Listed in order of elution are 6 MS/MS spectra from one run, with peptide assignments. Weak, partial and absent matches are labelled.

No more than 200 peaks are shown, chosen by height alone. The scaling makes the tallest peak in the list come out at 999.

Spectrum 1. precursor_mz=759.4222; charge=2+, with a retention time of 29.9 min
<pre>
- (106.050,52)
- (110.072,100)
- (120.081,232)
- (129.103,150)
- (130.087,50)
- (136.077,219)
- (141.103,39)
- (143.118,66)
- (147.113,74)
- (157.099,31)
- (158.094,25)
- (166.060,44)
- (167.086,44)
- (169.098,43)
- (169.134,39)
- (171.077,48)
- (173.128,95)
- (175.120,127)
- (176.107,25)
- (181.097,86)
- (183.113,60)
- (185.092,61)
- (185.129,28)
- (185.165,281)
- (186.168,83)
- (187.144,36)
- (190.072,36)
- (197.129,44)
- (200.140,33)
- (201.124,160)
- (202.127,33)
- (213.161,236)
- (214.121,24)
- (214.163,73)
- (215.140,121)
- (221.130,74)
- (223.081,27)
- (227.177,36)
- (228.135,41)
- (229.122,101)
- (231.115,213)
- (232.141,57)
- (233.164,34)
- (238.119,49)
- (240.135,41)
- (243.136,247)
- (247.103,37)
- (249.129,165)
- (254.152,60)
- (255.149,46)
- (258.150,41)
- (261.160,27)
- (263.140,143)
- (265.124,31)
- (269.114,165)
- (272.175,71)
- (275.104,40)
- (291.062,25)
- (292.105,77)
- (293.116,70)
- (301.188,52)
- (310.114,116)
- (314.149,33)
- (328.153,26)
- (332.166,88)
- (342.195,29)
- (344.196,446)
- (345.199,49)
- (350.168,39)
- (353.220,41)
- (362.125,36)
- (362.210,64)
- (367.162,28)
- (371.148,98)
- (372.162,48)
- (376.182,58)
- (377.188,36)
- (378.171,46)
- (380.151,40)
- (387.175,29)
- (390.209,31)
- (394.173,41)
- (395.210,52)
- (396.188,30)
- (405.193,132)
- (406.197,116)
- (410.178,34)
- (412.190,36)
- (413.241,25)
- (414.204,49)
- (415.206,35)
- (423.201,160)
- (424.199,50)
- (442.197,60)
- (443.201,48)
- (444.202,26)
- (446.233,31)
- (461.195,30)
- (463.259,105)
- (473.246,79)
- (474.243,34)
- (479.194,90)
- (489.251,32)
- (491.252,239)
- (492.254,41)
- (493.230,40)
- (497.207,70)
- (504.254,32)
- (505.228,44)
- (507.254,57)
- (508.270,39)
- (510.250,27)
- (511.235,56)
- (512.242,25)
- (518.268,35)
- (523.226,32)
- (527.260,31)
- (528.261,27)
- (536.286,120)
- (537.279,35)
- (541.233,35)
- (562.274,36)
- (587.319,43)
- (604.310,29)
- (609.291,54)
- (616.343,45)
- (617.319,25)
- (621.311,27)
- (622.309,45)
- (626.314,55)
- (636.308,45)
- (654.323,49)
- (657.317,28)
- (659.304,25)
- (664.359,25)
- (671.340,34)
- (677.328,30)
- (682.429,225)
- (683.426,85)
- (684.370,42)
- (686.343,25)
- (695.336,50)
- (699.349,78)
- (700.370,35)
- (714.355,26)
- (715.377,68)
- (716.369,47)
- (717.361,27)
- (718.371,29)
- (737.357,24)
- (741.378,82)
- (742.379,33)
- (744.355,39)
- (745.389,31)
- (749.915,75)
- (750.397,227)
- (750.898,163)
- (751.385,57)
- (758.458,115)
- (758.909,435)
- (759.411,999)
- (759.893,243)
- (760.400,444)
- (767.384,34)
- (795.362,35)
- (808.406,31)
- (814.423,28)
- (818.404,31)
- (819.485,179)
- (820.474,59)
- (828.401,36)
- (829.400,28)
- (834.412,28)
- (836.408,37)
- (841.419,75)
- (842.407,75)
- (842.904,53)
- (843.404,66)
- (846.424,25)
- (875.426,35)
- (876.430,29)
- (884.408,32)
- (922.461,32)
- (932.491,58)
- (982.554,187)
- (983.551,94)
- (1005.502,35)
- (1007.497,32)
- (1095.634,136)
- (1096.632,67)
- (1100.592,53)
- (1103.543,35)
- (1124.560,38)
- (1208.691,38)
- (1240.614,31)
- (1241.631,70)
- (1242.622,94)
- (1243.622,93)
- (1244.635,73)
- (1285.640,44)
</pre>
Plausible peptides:
* (fo)-HGSIIYHPSLLPR [70%]
* (fo)-HGSIIYHPSILPR [10%]
I/L variants: identical fragment masses.
Peak annotations, assuming the first:
* 175.12 = y1+
* 272.18 = y2+
* 682.43 = y6+
* 819.49 = y7+
* 982.55 = y8+
* 1095.63 = y9+
* 166.06 = b1+
* 223.08 = b2+
* 310.11 = b3+
* 423.20 = b4+
* 536.29 = b5+
* 699.35 = b6+
* 836.41 = b7+
* 158.09 = y1-NH3+
* 255.15 = y2-NH3+
* 292.11 = b3-H2O+
* 405.19 = b4-H2O+
* 518.27 = b5-H2O+
* 818.40 = b7-H2O+
* 110.07 = imm(H)
* 136.08 = imm(Y)
* 683.43 = y6+ M+1
* 983.55 = y8+ M+1
* 1096.63 = y9+ M+1

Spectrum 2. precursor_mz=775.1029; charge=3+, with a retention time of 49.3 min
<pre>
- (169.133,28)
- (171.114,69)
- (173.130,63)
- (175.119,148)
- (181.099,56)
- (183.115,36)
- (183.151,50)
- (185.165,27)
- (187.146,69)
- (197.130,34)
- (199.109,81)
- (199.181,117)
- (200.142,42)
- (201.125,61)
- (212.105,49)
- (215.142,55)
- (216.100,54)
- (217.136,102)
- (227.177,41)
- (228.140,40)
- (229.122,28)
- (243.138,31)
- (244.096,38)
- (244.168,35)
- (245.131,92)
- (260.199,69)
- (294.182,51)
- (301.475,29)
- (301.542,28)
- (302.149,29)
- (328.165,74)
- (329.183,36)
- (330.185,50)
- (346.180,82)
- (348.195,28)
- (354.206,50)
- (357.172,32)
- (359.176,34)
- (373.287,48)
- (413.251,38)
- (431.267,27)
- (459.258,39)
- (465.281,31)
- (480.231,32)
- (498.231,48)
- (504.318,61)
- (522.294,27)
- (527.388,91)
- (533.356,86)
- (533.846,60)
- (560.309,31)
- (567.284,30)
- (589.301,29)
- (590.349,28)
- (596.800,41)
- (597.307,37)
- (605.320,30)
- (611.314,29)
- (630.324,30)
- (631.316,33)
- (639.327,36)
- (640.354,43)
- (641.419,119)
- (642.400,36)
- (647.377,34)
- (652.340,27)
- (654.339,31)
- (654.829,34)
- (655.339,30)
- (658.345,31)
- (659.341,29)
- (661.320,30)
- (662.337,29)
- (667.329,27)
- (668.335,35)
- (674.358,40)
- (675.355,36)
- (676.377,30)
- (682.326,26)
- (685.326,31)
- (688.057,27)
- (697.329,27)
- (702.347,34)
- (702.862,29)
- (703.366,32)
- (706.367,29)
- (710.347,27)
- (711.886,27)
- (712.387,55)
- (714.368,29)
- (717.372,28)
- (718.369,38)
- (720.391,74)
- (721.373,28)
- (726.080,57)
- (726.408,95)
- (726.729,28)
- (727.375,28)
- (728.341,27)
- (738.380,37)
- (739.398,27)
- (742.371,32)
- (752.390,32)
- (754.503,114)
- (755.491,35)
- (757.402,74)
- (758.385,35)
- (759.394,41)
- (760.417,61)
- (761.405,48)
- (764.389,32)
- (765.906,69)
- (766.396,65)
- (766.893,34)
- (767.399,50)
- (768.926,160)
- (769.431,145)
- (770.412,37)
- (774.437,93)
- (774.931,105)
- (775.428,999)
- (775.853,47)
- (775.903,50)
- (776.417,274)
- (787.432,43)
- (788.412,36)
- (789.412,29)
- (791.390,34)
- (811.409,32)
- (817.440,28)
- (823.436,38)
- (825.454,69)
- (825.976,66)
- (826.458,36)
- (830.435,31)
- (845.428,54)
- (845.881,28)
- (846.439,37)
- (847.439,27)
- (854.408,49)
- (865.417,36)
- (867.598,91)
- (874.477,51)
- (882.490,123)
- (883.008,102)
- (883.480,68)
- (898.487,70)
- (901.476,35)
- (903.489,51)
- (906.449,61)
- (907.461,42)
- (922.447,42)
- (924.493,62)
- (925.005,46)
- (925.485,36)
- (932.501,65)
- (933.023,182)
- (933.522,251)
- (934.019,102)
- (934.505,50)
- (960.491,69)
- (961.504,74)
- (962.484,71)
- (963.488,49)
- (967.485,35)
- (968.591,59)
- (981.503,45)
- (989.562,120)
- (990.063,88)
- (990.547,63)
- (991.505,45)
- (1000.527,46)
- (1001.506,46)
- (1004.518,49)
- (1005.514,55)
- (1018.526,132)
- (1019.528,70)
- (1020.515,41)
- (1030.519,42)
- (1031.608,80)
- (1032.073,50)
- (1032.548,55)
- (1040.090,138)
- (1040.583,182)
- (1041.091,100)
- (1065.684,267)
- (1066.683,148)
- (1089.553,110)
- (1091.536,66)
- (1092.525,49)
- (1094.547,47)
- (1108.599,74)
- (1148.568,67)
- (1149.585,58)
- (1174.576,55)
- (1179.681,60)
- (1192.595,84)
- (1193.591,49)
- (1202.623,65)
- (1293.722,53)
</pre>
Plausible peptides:
* FPTLTNINENNPTLLNPIK(me)R [85%]
Cleavages seen: 14 of 19
Species: Homo sapiens
Peak annotations:
* 175.12 = y1+
* 641.42 = y5+
* 754.50 = y6+
* 867.60 = y7+
* 1065.68 = y9+
* 533.36 = y9++
* 647.38 = y11++
* 768.93 = y13++
* 882.49 = y15++
* 933.02 = y16++
* 989.56 = y17++
* 1040.09 = y18++
* 726.08 = y19+++
* 245.13 = b2+
* 346.18 = b3+
* 459.26 = b4+
* 560.31 = b5+
* 674.36 = b6+
* 787.43 = b7+
* 901.48 = b8+
* 1030.52 = b9+
* 760.42 = y13-NH3++
* 924.49 = y16-NH3++
* 328.17 = b3-H2O+
* 770.41 = b7-NH3+
* 883.48 = b8-H2O+
* 217.14 = a2+
* 431.27 = a4+
* 329.18 = internal-LTN
* 726.41 = y19+++ M+1
* 769.43 = y13++ M+1
* 933.52 = y16++ M+1
* 934.02 = y16++ M+2
* 990.06 = y17++ M+1
* 1040.58 = y18++ M+1
* 1041.09 = y18++ M+2
* 1066.68 = y9+ M+1

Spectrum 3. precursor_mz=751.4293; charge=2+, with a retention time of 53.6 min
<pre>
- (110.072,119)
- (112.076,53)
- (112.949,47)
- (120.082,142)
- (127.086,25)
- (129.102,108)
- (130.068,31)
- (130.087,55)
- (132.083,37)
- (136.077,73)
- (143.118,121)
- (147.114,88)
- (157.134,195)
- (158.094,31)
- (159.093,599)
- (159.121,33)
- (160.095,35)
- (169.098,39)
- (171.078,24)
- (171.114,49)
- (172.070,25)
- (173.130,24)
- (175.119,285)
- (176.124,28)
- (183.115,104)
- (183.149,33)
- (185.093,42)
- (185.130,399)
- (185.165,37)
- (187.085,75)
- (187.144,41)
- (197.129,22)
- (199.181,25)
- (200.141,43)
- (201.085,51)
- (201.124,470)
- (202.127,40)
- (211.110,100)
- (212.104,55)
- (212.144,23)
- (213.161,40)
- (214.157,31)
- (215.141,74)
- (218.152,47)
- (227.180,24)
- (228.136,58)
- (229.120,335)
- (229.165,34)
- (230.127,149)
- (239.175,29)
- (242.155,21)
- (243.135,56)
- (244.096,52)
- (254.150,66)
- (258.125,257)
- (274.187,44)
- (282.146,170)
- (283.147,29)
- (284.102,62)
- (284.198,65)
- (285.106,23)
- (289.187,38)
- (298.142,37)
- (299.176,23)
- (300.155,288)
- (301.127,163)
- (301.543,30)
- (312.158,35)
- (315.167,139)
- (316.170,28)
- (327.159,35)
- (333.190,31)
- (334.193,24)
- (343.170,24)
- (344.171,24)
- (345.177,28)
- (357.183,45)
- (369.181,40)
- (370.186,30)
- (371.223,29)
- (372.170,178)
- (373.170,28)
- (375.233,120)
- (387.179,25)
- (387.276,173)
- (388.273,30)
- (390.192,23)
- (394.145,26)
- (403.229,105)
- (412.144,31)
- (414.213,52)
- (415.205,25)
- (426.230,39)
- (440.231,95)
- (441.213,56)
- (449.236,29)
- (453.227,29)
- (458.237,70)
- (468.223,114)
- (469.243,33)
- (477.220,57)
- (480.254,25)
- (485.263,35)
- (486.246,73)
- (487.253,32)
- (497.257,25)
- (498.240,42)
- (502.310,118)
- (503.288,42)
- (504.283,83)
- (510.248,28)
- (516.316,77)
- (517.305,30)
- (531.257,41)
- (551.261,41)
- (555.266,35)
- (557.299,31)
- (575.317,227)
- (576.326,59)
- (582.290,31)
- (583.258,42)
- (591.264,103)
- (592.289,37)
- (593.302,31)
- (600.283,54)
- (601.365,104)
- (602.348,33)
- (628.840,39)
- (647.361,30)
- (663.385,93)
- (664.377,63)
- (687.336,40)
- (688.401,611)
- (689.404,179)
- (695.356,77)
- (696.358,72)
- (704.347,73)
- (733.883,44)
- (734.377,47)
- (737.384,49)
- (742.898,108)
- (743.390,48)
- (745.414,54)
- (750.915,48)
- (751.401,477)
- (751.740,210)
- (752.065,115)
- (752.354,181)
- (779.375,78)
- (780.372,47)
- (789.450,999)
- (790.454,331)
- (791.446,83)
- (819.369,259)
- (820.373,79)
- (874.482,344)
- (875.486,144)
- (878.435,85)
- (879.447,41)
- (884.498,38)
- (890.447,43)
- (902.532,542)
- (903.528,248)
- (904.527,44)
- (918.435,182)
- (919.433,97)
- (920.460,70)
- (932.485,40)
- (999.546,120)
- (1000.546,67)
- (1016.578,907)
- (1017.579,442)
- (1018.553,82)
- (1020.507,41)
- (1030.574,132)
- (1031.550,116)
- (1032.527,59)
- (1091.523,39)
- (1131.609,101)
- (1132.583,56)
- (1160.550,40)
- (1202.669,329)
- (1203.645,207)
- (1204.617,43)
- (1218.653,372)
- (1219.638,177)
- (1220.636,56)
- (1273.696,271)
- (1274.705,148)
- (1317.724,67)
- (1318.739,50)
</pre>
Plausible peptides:
* ALVSTK(fo)WLAESIR [90%]
Cleavages seen: 10 of 12
Species: Homo sapiens
Peak annotations:
* 175.12 = y1+
* 375.23 = y3+
* 504.28 = y4+
* 575.32 = y5+
* 688.40 = y6+
* 874.48 = y7+
* 1030.57 = y8+
* 1131.61 = y9+
* 1218.65 = y10+
* 1317.72 = y11+
* 185.13 = b2+
* 284.20 = b3+
* 664.38 = b12++
* 158.09 = y1-NH3+
* 557.30 = y5-H2O+
* 157.13 = a2+
* 345.18 = internal-STK(fo)
* 531.26 = internal-STK(fo)W
* 159.09 = imm(W)
* 160.10 = imm(W) M+1
* 176.12 = y1+ M+1
* 576.33 = y5+ M+1
* 689.40 = y6+ M+1
* 875.49 = y7+ M+1
* 1318.74 = y11+ M+1

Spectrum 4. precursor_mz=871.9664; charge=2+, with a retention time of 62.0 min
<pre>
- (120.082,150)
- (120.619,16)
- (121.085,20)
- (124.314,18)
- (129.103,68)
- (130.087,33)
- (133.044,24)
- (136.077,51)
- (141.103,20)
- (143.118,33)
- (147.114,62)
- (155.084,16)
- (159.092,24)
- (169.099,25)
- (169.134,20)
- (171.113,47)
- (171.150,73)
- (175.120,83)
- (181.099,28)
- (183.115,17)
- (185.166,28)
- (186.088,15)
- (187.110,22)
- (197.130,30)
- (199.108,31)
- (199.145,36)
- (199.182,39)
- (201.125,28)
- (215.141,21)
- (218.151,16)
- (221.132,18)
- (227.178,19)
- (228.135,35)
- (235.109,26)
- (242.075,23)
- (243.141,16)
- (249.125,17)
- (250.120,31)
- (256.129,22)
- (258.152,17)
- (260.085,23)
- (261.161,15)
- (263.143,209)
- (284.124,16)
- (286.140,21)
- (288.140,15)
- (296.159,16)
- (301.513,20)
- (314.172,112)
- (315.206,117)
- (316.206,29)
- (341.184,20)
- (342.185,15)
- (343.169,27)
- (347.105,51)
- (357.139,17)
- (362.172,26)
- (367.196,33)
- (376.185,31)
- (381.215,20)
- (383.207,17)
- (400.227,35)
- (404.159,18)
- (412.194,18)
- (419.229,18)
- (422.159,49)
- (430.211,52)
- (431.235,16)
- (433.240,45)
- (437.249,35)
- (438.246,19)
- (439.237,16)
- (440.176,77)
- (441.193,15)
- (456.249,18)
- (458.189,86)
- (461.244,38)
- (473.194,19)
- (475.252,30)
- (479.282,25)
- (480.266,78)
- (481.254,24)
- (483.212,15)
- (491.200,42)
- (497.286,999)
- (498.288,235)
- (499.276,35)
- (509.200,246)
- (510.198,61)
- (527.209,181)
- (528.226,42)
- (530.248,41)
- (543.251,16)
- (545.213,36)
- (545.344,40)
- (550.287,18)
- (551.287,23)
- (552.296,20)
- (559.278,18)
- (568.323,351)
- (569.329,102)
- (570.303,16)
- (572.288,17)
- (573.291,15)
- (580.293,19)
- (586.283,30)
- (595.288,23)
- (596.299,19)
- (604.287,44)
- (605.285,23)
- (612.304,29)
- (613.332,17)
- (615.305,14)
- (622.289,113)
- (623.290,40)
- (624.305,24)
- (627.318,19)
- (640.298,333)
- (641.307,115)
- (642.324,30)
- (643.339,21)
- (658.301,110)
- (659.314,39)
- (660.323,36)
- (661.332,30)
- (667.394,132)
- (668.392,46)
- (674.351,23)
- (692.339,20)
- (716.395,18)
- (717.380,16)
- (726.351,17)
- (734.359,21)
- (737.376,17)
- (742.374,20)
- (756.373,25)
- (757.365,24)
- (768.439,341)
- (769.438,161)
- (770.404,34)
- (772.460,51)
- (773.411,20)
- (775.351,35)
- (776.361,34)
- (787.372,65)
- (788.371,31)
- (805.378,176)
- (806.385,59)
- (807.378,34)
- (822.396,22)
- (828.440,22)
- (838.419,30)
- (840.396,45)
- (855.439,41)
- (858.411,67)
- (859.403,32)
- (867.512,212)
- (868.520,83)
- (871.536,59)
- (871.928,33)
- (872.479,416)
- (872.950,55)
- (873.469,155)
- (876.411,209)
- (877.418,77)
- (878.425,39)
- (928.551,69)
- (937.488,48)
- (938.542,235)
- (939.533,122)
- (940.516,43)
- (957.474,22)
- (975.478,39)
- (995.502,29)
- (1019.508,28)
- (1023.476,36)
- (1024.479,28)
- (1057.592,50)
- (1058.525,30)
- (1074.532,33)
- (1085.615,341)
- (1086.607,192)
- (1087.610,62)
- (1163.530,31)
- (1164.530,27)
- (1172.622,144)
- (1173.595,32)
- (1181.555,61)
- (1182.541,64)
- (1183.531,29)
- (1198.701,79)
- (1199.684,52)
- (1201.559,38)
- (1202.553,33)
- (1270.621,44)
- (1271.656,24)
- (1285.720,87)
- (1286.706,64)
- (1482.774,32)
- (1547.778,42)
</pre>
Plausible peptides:
* (fo)-SSGPTSLFAVTVAPPGAR [80%]
Peak annotations:
* 175.12 = y1+
* 400.23 = y4+
* 497.29 = y5+
* 568.32 = y6+
* 667.39 = y7+
* 768.44 = y8+
* 867.51 = y9+
* 938.54 = y10+
* 1085.62 = y11+
* 1198.70 = y12+
* 1285.72 = y13+
* 260.09 = b3+
* 357.14 = b4+
* 458.19 = b5+
* 545.21 = b6+
* 658.30 = b7+
* 805.38 = b8+
* 876.41 = b9+
* 975.48 = b10+
* 383.21 = y4-NH3+
* 480.27 = y5-NH3+
* 551.29 = y6-NH3+
* 242.08 = b3-H2O+
* 440.18 = b5-H2O+
* 527.21 = b6-H2O+
* 640.30 = b7-H2O+
* 787.37 = b8-H2O+
* 858.41 = b9-H2O+
* 957.47 = b10-H2O+
* 1058.53 = b11-H2O+
* 141.10 = internal-AP-CO
* 143.12 = internal-AV-CO
* 155.08 = internal-GP
* 169.10 = internal-AP
* 171.11 = internal-AV
* 181.10 = internal-PT-H2O
* 183.12 = internal-SL-H2O
* 199.11 = internal-PT
* 201.13 = internal-SL
* 256.13 = internal-GPT
* 261.16 = internal-LF
* 286.14 = internal-PTS
* 419.23 = internal-SLFA
* 120.08 = imm(F)
* 121.09 = imm(F) M+1
* 498.29 = y5+ M+1
* 569.33 = y6+ M+1
* 641.31 = b7-H2O+ M+1
* 668.39 = y7+ M+1
* 769.44 = y8+ M+1
* 788.37 = b8-H2O+ M+1
* 806.39 = b8+ M+1
* 868.52 = y9+ M+1
* 877.42 = b9+ M+1
* 878.43 = b9+ M+2

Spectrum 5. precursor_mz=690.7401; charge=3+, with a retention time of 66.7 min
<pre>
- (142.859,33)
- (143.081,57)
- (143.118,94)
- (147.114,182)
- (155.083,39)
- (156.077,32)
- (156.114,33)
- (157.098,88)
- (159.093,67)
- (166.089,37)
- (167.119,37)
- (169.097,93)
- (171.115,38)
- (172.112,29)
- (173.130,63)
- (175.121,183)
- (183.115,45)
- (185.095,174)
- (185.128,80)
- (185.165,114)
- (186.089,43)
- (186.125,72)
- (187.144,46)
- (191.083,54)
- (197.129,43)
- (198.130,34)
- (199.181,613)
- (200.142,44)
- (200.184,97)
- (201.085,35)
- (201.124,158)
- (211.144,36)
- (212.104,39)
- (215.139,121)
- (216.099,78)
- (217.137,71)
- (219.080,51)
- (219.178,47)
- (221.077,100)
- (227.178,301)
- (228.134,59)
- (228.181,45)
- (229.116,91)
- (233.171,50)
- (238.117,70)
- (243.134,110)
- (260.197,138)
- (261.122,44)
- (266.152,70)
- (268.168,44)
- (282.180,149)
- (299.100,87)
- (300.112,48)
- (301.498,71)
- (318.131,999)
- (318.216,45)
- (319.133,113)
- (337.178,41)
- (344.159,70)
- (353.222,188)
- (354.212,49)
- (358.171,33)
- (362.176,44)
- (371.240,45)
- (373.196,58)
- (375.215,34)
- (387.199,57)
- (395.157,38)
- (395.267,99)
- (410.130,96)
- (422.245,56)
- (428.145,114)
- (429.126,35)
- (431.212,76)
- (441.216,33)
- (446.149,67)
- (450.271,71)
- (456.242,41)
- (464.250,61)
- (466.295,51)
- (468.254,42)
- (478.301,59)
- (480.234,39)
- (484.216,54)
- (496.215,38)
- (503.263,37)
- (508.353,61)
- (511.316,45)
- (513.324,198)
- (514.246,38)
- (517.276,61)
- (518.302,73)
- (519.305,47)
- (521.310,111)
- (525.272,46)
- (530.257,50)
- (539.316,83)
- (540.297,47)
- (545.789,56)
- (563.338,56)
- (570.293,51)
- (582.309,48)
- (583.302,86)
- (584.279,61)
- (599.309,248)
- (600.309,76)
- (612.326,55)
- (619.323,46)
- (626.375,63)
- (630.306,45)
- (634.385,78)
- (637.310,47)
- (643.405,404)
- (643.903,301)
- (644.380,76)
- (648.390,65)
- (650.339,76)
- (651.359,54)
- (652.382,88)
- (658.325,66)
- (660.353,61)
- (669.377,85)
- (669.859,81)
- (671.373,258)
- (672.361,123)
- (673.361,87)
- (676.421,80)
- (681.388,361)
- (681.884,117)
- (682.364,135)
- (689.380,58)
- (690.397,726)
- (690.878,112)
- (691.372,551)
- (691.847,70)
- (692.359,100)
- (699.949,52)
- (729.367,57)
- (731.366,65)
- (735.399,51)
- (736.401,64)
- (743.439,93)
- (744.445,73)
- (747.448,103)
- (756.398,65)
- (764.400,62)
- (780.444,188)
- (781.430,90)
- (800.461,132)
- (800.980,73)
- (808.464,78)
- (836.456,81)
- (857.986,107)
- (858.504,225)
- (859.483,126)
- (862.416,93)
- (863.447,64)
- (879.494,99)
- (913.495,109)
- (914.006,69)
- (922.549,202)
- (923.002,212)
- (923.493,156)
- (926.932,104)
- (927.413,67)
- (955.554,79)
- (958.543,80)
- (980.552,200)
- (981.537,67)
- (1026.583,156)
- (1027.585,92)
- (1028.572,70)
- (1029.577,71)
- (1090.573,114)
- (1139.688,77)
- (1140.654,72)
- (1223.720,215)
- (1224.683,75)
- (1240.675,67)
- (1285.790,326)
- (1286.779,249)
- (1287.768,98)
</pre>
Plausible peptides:
* ILEDNSIPQVK(me)DIIFAIK [25%]
* ILEDNSIPQVKD(me)IIFAIK [5%]
Localization is not certain.
Peak annotations, assuming the first:
* 147.11 = y1+
* 260.20 = y2+
* 478.30 = y4+
* 1285.79 = y11+
* 643.41 = y11++
* 699.95 = y12++
* 800.46 = y14++
* 857.99 = y15++
* 227.18 = b2+
* 634.39 = y11-H2O++
* 913.50 = y16-H2O++
* 199.18 = a2+
* 200.18 = a2+ M+1
* 228.18 = b2+ M+1
* 643.90 = y11++ M+1

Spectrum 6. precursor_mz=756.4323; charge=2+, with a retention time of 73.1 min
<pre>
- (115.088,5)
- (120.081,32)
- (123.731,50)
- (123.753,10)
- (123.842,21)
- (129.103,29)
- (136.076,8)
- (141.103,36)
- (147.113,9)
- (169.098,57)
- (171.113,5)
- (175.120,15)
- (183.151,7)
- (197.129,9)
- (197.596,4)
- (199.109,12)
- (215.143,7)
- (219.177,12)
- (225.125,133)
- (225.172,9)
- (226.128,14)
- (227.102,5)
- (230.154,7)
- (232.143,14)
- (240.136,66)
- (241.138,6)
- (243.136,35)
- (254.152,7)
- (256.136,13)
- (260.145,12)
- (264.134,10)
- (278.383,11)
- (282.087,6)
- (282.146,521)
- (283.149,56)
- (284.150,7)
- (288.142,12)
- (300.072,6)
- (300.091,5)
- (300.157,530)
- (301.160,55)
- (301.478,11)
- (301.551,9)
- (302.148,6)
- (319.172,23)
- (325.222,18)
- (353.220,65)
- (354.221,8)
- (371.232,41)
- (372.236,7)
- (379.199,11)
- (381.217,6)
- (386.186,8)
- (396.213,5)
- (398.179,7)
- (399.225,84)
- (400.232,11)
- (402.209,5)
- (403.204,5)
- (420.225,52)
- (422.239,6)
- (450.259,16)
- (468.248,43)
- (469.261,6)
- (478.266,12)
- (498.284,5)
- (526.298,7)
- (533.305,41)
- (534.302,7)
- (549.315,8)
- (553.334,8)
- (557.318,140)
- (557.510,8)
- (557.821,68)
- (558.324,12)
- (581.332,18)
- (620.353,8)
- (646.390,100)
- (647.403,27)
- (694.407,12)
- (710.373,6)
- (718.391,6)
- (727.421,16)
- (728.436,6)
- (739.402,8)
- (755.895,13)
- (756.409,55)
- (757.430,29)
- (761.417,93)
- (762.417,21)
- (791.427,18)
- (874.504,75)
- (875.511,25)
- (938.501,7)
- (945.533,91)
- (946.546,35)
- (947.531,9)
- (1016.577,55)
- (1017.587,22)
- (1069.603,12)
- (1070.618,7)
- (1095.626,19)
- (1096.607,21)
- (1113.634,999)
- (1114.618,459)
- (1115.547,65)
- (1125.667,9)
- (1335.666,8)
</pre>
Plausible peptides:
* (fo)-LTGVPAALDLITSGR [90%]
Cleavages seen: 13 of 14
Species: Homo sapiens
Peak annotations:
* 175.12 = y1+
* 232.14 = y2+
* 319.17 = y3+
* 420.23 = y4+
* 533.31 = y5+
* 646.39 = y6+
* 761.42 = y7+
* 381.22 = y7++
* 874.50 = y8+
* 945.53 = y9+
* 1016.58 = y10+
* 1113.63 = y11+
* 557.32 = y11++
* 243.14 = b2+
* 300.16 = b3+
* 399.23 = b4+
* 301.16 = y3-H2O+
* 302.15 = y3-NH3+
* 402.21 = y4-H2O+
* 1095.63 = y11-H2O+
* 1096.61 = y11-NH3+
* 225.13 = b2-H2O+
* 282.15 = b3-H2O+
* 478.27 = b5-H2O+
* 215.14 = a2+
* 371.23 = a4+
* 141.10 = internal-PA-CO
* 169.10 = internal-PA
* 197.13 = internal-VP
* 240.14 = internal-PAA
* 254.15 = internal-GVP
* 353.22 = internal-PAAL
* 468.25 = internal-PAALD
* 581.33 = internal-PAALDL
* 226.13 = b2-H2O+ M+1
* 241.14 = internal-PAA M+1
* 283.15 = b3-H2O+ M+1
* 284.15 = b3-H2O+ M+2
* 354.22 = internal-PAAL M+1
* 372.24 = a4+ M+1
* 400.23 = b4+ M+1
* 557.82 = y11++ M+1
* 558.32 = y11++ M+2
* 762.42 = y7+ M+1
* 875.51 = y8+ M+1
* 1017.59 = y10+ M+1

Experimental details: The sample analysed here came from Homo sapiens. Experimental condition: material: kidney biopsy, formalin-fixed paraffin-embedded; clinical group: focal segmental glomerulosclerosis (children). Proteolysis: trypsin. The peptide ions were fragmented by HCD; the mass spectrometer was Q Exactive HF.